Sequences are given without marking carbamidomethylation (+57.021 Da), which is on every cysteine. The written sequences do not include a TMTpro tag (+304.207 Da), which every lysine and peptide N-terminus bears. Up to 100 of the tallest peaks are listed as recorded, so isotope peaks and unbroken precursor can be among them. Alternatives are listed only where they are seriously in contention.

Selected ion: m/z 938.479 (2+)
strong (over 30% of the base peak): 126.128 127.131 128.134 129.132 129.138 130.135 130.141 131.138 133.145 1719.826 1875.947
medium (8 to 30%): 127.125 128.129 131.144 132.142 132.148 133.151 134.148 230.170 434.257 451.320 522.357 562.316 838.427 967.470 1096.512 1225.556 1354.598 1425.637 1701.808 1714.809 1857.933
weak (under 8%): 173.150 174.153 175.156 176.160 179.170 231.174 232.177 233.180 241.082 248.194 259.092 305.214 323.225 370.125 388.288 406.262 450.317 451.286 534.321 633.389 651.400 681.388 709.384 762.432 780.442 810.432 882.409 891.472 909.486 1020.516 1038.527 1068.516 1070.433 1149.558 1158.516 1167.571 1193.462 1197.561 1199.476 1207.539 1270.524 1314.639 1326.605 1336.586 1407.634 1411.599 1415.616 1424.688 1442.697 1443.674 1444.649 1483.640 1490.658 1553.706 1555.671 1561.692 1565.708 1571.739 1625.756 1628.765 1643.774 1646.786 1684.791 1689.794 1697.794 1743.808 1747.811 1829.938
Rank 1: EQFEEEQ(deam)EAK
Assignment confidence: high, 99%
Close rivals: n/a
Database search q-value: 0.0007 | Observed mass: 1874.943 Da
What each peak is:
m/z 1875.947: p
m/z 128.134: tag reporter
m/z 127.131: tag reporter
m/z 129.132: tag reporter
m/z 130.135: tag reporter
m/z 130.141: tag reporter
m/z 129.138: tag reporter
m/z 126.128: tag reporter
m/z 131.138: tag reporter
m/z 133.145: tag reporter
m/z 132.148: tag reporter
m/z 127.125: tag reporter
m/z 133.151: tag reporter
m/z 134.148: tag reporter
m/z 132.142: tag reporter
m/z 128.129: tag reporter
m/z 131.144: tag reporter
m/z 434.257: b1
m/z 451.320: y1
m/z 522.357: y2
m/z 1354.598: b8
m/z 838.427: b4
m/z 562.316: b2
m/z 1096.512: b6
m/z 967.470: b5
m/z 1225.556: b7
m/z 1425.637: b9
m/z 651.400: y3
m/z 709.384: b3
m/z 909.486: y5
m/z 780.442: y4
m/z 305.214: tag ion
m/z 1038.527: y6
m/z 1167.571: y7
m/z 1314.639: y8
m/z 681.388: a3
m/z 406.262: a1
m/z 1442.697: y9
m/z 534.321: a2
m/z 810.432: a4
m/z 762.432: y4-H2O
m/z 1020.516: y6-H2O
m/z 1068.516: a6
m/z 1326.605: a8
m/z 633.389: y3-H2O
m/z 1197.561: a7
m/z 259.092: internal-EE
m/z 1149.558: y7-H2O
m/z 891.472: y5-H2O
m/z 1424.688: y9-H2O
m/z 1207.539: b7-H2O
m/z 1336.586: b8-H2O
m/z 1407.634: b9-H2O
m/z 241.082: internal-EE-H2O

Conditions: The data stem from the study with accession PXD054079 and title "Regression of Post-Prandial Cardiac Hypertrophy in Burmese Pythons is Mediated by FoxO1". Origin (species): Python bivittatus. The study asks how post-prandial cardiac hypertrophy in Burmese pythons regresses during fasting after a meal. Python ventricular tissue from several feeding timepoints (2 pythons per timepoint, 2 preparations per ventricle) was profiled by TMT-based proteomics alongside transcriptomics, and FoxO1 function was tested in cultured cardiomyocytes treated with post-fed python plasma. Conditions of this sample: material: heart ventricle tissue; mixed: pooled feeding timepoints (TMT multiplex). The peptides result from digestion with trypsin. The spectra were recorded on Q Exactive HF-X. Multiply charged fragments may be listed at their singly charged m/z, since the data were charge-deconvoluted.